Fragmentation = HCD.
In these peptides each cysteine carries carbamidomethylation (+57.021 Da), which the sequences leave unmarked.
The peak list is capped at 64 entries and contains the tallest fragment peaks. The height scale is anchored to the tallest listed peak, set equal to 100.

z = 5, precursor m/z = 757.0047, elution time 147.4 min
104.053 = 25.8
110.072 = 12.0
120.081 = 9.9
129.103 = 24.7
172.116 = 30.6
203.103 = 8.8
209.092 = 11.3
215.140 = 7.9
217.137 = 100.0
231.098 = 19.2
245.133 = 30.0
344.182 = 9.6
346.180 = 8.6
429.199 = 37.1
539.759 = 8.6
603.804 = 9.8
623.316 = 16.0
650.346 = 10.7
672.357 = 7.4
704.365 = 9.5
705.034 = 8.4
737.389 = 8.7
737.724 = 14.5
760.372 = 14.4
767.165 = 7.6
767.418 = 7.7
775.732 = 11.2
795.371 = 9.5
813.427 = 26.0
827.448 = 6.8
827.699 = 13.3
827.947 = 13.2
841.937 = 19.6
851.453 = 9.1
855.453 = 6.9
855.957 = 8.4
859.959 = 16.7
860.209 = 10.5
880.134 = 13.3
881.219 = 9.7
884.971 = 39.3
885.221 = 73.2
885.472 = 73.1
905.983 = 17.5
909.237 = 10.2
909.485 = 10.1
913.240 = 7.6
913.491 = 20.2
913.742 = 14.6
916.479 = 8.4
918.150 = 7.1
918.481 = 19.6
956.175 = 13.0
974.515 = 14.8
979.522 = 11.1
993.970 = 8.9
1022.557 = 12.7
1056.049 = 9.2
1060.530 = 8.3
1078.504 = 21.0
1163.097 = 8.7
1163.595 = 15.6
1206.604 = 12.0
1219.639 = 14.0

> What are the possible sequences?
MLTELEKALNSIIDVYHKYSLIKGNFHAVYRD [99%]

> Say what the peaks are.
104.053 [immonium M], 110.072 [immonium H], 120.081 [immonium F], 203.103 [internal TE-CO], 215.140 [internal LT], 217.137 [a2], 231.098 [internal TE], 245.133 [b2], 344.182 [internal LTE], 346.180 [b3], 539.759 [y9++], 603.804 [y10++], 623.316 [y5], 704.365 [y17+++], 737.389 [y18+++], 737.724 [y18+++ 13C], 760.372 [y6], 775.732 [y19+++], 813.427 [y20+++], 841.937 [y14++], 880.134 [y22+++], 905.983 [y15++], 916.479 [b8], 918.150 [y23+++], 918.481 [y23+++ 13C], 974.515 [y16++], 979.522 [y25+++], 1056.049 [y17++], 1078.504 [y9], 1163.097 [y19++], 1163.595 [y19++ 13C], 1206.604 [y10], 1219.639 [y20++]

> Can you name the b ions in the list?
b2, b3 and b8.

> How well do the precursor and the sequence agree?
Taking 757.0015 as the calculated m/z, the error equals +4.3 ppm.

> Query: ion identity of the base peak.
Ion: a2. m/z: 217.137. Corresponds to the first 2 residues (ML), charge 1+, minus CO.

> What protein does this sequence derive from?
Protein S100-A8 (S100A8, P05109), residues 1 to 32.